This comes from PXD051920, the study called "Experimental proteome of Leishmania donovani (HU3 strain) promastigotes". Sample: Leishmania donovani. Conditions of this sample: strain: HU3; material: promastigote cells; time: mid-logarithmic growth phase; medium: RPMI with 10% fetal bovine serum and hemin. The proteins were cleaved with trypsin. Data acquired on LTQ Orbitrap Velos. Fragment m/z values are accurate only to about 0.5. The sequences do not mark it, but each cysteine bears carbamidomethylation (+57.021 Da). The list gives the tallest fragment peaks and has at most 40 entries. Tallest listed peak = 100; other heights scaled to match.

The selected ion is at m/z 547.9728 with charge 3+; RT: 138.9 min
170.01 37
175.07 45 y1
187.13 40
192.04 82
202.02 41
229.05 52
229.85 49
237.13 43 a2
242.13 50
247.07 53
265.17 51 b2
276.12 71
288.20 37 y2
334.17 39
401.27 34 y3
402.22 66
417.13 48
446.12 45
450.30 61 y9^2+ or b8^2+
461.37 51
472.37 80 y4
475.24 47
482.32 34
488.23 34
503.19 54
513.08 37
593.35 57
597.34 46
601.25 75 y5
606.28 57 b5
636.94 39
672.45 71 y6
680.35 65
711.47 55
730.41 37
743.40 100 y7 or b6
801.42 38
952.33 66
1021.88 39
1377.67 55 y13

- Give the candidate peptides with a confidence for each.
  * YTVELHGVAAEALLR | 0.99

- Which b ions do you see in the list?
  b2 and b5.

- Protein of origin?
  Coatomer subunit epsilon (CGC21_20455, A0A3Q8IFX8), residues 156 to 170; number of other genes with the same peptide: 1.

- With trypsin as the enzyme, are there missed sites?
  There are none.

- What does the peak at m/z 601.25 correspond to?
  The peak at m/z 601.25 is the ion y5, which here means the last 5 residues (EALLR), charge 1+.